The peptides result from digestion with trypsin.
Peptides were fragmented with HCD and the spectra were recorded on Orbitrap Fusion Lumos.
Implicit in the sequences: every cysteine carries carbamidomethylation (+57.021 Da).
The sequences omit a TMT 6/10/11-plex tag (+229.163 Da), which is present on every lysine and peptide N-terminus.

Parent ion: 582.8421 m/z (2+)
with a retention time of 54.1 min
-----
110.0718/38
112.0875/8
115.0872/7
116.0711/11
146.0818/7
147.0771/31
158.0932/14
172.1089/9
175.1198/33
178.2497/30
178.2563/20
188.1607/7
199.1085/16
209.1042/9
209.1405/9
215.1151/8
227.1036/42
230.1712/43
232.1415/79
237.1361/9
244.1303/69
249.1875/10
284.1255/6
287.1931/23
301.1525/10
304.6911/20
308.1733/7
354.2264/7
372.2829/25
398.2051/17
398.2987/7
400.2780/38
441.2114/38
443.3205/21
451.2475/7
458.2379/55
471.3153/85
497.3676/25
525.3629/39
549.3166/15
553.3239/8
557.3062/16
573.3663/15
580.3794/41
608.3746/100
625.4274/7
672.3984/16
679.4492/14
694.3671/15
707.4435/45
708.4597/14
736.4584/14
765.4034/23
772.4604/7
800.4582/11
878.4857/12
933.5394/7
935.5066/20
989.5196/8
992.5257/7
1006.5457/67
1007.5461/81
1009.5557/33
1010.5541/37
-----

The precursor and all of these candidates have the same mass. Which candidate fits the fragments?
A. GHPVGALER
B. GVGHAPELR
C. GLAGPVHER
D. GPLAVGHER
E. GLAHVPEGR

E (GLAHVPEGR). b and y ions with a match: 3 for A, 3 for B, 7 for C, 3 for D and 15 for E.

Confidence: firm, 99%
Explained peaks:
imm H	110.07
imm R-NH3	112.09
y(1)-NH3	158.09
y(1)	175.12
PE-CO internal	199.11
AH internal	209.10
HV-CO internal	209.14
y(2)-NH3	215.12
PE internal	227.10
intact tag	230.17
y(2)	232.14
HV internal	237.14
PEG internal	284.13
b(1)	287.19
b(4)++	304.69
AHV internal	308.17
b(5)++	354.23
a(2)	372.28
b(2)	400.28
y(4)-NH3	441.21
a(3)	443.32
y(4)	458.24
b(3)	471.32
y(5)	557.31
a(4)	580.38
b(4)	608.37
a(5)	679.45
y(6)	694.37
b(5)	707.44
y(7)	765.40
y(8)	878.49
b(7)	933.54